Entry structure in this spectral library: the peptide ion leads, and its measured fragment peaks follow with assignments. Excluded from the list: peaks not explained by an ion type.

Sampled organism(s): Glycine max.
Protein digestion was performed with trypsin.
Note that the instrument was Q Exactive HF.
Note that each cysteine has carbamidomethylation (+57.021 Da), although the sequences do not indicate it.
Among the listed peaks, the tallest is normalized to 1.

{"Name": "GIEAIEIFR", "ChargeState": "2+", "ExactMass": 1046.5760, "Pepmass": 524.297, "MZ": [84.045,86.097,102.055,112.087,120.081,143.118,157.134,158.092,171.113,173.093,175.119,183.076,185.128,201.087,215.140,233.165,243.134,261.161,296.161,300.155,305.160,314.172,322.187,371.193,435.271,546.301,564.314,677.396,748.436,859.461,877.476], "height": [0.08,1.00,0.11,0.01,0.24,0.82,0.08,0.03,0.29,0.04,0.18,0.02,0.04,0.04,0.03,0.02,0.05,0.01,0.01,0.07,0.06,0.04,0.08,0.03,0.10,0.01,0.20,0.11,0.15,0.02,0.19], "assignment": ["imm(E-H2O)","imm(L/I)","imm(E)","imm(R-NH3)","imm(F)","a2","internal AI-CO","y1-NH3","b2","internal EA-CO","y1","internal EA-H2O","internal AI","internal EA","internal IE-CO","internal IF-CO","internal IE","internal IF","internal IEA-H2O","b3","y2-NH3","internal IEA","y2","b4","y3","y4-H2O","y4","y5","y6","y7-H2O","y7"]}
Match confidence: near certain, 99%

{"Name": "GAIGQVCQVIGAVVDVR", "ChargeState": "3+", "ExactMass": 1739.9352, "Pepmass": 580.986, "MZ": [129.065,133.042,158.092,175.119,214.154,228.133,242.149,257.160,274.187,285.155,299.170,388.164,389.211,398.239,488.283,526.300,587.352,658.388,715.410,814.396,828.497,913.467], "height": [0.12,0.03,0.03,0.18,0.03,0.11,0.16,0.03,0.91,0.04,0.06,0.14,0.08,0.71,0.20,0.06,0.15,0.12,1.00,0.05,0.30,0.06], "assignment": ["b2","imm(C(cam))","y1-NH3","y1","a3","internal GAV","b3","y2-NH3","y2","internal GQV","b4","internal QVC","y3","internal IGQV","y4","b6","y5","y6","y7","b8","y8","b9"]}
Match confidence: near certain, 98%

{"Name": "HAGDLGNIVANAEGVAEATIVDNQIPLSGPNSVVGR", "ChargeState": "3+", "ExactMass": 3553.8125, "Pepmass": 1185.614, "MZ": [331.209,358.136,381.150,457.206,494.227,665.298,728.403,778.375,785.424,872.451,877.450,948.490,1062.533,1065.568,1082.592,1133.569,1195.683,1262.600,1319.626,1323.742,1418.701,1437.776,1489.743,1552.791,1618.776,1651.870,1772.841], "height": [0.03,0.02,0.02,0.02,0.02,0.03,0.03,0.11,0.16,0.13,0.12,0.09,0.05,0.05,1.00,0.06,0.07,0.11,0.05,0.02,0.08,0.05,0.03,0.05,0.06,0.09,0.05], "assignment": ["y3","internal DNQ","b4","internal VDNQ","b5","b7","y7","b8","y8","y9","b9","b10","b11","y11-NH3","y11","b12","y12","b13","b14","y13","b15","y14","b16","y15","b17","y16","b19-H2O"]}
Match confidence: near certain, 99%

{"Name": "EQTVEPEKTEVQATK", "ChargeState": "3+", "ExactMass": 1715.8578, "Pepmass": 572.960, "MZ": [129.102,130.086,147.113,230.114,230.149,240.098,241.081,248.160,258.108,319.197,330.167,341.145,355.198,400.222,429.245,430.232,440.217,447.254,452.761,546.328,556.804,565.806,567.278,585.286,621.319,630.326,675.372,758.402,776.413,904.503,923.453,1033.547,1130.601,1259.655], "height": [1.00,0.22,0.44,0.05,0.04,0.83,0.13,0.38,0.15,0.24,0.07,0.67,0.20,0.05,0.06,0.08,0.08,0.25,0.14,0.23,0.06,0.63,0.05,0.06,0.32,0.06,0.22,0.14,0.57,0.54,0.06,0.16,0.33,0.08], "assignment": ["y1-H2O","y1-NH3","y1","a2","y2-H2O","b2-H2O","b2-NH3","y2","b2","y3","internal TVE","b3-H2O","internal PEK","internal VQAT","y4-H2O","y4-NH3","b4-H2O","y4","y8++","y5","y10-H2O++","y10++","precursor-NH3+++","internal PEKTE","y11-H2O++","y11++","y6","y7-H2O","y7","y8","b8-H2O","y9","y10","y11"]}
Match confidence: near certain, 99%

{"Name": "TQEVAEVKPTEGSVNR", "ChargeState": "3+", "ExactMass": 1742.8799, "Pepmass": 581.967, "MZ": [143.117,171.113,173.091,175.119,199.108,201.087,201.123,202.119,211.108,212.103,213.086,228.170,229.117,230.113,258.109,272.136,282.145,289.161,300.155,310.137,328.150,341.148,342.131,357.178,359.155,385.172,399.225,429.199,430.212,475.263,485.255,494.267,532.284,643.839,661.323,693.373,757.896,758.397,762.374,841.415,842.403,859.427,987.518,1086.599,1286.678], "height": [0.02,0.09,0.02,0.09,0.02,0.21,0.13,0.05,0.02,0.07,0.08,0.11,0.08,0.41,0.02,0.02,0.07,0.01,0.26,0.02,0.02,0.02,0.02,0.02,0.18,0.02,0.02,0.12,0.09,0.02,0.02,0.08,0.18,0.02,0.08,0.05,0.04,0.05,0.09,0.05,0.03,1.00,0.19,0.06,0.02], "assignment": ["internal VA-CO","internal VA","internal AE-CO","y1","internal PT","internal AE","internal EV-CO","a2","internal EV-H2O","b2-H2O","b2-NH3","internal VK","internal EV","b2","internal QE","y2-NH3","internal EVA-H2O","y2","internal EVA","internal PTE-H2O","internal PTE","b3-H2O","b3-NH3","internal QEV","b3","internal PTEG","internal VAEV","internal EVAE","y8++","y4","y9-H2O++","y9++","y5","y12++","y6","y13++","y14++","y14++ iso1","y7","y8-H2O","y8-NH3","y8","y9","y10","y12"]}
Match confidence: near certain, 99%